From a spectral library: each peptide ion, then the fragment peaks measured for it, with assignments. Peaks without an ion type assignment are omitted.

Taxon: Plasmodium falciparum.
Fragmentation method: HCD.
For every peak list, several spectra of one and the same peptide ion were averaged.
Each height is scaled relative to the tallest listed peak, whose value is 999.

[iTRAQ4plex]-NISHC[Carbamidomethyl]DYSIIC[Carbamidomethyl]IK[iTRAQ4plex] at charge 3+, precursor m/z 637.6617
136.08;143[imm(Y)]  145.11;225[tag ion]  231.16;22[a1]
259.15;144[b1]  276.07;86[int. C[Carbamidomethyl]D]  291.22;828[y1]
298.67;96[b4^2]  372.24;95[b2]  378.68;120[b5^2]
404.30;441[y2]  427.19;27[b6-H2O^2]  436.20;999[b6^2]
441.26;152[b3-H2O]  459.27;128[b3]  517.73;149[b7^2]
547.31;77[y3-NH3]  552.24;734[b8-H2O^2]  561.25;235[b8^2]
564.33;658[y3]  568.33;114[a4]  578.32;133[y8^2]
596.33;132[b4]  608.78;40[b9-H2O^2]  677.42;460[y4]
790.50;82[y5]  871.39;81[b6]  877.53;91[y6]
1103.47;44[b8-H2O]
Certainty: very strong

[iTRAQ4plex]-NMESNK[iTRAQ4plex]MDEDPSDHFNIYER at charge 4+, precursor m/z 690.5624
136.08;248[imm(Y)]  145.11;231[tag ion]  158.09;81[y1-NH3]
167.08;33[int. PS-H2O]  175.12;474[y1]  185.09;42[int. PS]
225.10;52[int. DH-CO]  253.09;82[int. DH]  257.14;67[int. HF-CO]
259.15;168[b1]  282.11;74[int. DPS-H2O]  285.13;63[int. HF]
287.14;47[y2-NH3]  293.11;62[int. YE]  300.12;81[int. DPS]
304.16;55[y2]  390.19;55[b2]  437.18;105[int. PSDH]
450.20;90[y3-NH3]  467.22;302[y3]  489.74;255[y7^2]
491.24;46[a3]  496.76;208[b6^2]  519.24;159[b3]
547.26;67[y8^2]  562.28;120[b7^2]  580.31;258[y4]
581.77;39[y9-H2O^2]  590.77;92[y9^2]  606.27;45[b4]
611.28;54[b8-NH3^2]  619.79;525[b8^2]  630.29;154[y10-H2O^2]
630.79;157[y10-NH3^2]  639.30;969[y10^2]  677.32;115[y5-NH3]
684.31;187[b9^2]  694.35;849[y5]  698.29;49[int. PSDHFN]
732.82;58[b10-H2O^2]  733.32;85[b10-NH3^2]  741.83;999[b10^2]
841.42;758[y6]  891.38;235[b13^2]  978.48;157[y7]
Certainty: very strong

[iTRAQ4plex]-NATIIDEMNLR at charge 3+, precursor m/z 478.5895
145.11;348[tag ion]  158.09;213[y1-NH3]  175.12;690[y1]
259.15;178[b1]  271.18;178[y2-NH3]  288.20;455[y2]
330.19;230[b2]  385.22;119[y3-NH3]  402.25;383[y3]
413.23;992[b3-H2O]  431.24;818[b3]  516.33;140[a4]
526.31;509[b4-H2O]  533.29;587[y4]  544.32;574[b4]
644.32;114[y5-H2O]  662.33;579[y5]  759.35;86[y6-H2O]
772.43;92[b6]  777.36;999[y6]  890.44;130[y7]
Certainty: very strong